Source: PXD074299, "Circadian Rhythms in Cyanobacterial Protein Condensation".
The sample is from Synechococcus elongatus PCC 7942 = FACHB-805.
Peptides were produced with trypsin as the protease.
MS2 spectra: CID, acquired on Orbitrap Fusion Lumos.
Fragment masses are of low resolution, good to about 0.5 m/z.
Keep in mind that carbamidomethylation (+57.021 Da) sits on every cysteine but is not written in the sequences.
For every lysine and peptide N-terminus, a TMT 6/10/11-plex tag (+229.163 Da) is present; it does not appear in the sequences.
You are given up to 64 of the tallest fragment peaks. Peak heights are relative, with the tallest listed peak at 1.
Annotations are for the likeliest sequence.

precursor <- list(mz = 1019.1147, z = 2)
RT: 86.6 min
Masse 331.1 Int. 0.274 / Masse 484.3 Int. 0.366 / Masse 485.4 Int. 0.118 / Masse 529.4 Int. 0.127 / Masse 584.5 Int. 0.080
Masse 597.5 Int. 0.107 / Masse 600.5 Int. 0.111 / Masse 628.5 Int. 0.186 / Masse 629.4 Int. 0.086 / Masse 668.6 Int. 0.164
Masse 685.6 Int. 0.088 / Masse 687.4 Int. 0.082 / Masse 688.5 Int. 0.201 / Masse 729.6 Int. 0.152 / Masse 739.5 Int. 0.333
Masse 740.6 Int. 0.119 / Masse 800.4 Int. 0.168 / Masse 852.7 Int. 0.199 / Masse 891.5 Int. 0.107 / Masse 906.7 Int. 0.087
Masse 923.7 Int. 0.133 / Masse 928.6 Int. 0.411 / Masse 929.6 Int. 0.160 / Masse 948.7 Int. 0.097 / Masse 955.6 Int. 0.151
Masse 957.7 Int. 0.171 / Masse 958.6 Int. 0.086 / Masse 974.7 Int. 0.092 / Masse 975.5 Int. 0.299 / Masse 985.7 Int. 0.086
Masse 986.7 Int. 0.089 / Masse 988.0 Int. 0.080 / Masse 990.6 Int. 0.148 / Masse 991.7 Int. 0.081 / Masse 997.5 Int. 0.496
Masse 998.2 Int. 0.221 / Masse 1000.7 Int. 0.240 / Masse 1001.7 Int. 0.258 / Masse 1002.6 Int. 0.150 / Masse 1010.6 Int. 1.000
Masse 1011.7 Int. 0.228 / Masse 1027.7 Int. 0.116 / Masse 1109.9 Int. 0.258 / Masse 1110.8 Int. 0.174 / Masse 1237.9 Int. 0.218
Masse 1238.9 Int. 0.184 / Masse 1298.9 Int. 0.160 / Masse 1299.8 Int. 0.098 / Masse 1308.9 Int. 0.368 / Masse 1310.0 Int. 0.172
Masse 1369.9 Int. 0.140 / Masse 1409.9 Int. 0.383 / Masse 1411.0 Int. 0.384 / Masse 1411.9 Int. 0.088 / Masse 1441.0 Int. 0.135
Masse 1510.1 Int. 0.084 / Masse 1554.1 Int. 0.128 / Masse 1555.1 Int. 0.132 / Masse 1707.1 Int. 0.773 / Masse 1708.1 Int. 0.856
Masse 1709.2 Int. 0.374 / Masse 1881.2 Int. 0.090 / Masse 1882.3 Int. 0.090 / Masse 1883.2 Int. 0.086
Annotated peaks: {"y(4)": 484.3, "y(4) isotope": 485.4, "b(3)": 529.4, "y(5)": 597.5, "a(4)": 600.5, "b(4)": 628.5, "b(4) isotope": 629.4, "y(6)": 668.6, "b(5)": 729.6, "y(7)": 739.5, "y(7) isotope": 740.6, "b(6)": 800.4, "y(8)": 852.7, "y(9)-NH3": 906.7, "y(9)": 923.7, "b(7)": 928.6, "b(7) isotope": 929.6, "b(8)": 1027.7, "y(11)": 1109.9, "y(11) isotope": 1110.8, "y(12)": 1237.9, "y(12) isotope": 1238.9, "b(11)": 1298.9, "b(11) isotope": 1299.8, "y(13)": 1308.9, "y(13) isotope": 1310.0, "b(12)": 1369.9, "y(14)": 1409.9, "y(14) isotope": 1411.0, "b(13)": 1441.0, "b(14)": 1554.1, "b(14) isotope": 1555.1, "y(17)": 1707.1, "y(17) isotope": 1708.1}
Candidates, best first: {"TPTVTAQVSAIAALPLVR": "almost certain, 99%"}
Modifications: only the fixed ones; Molecular formula: C89[13C]4H162N23[15N]O26; Theoretical neutral mass: 2036.2197 Da; Cleavages seen: 13 of 17; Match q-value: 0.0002; Protein's organism: Synechococcus elongatus; Measured neutral mass: 2036.215 Da; Residues whose order the peaks leave open: P2-T3, P15-R18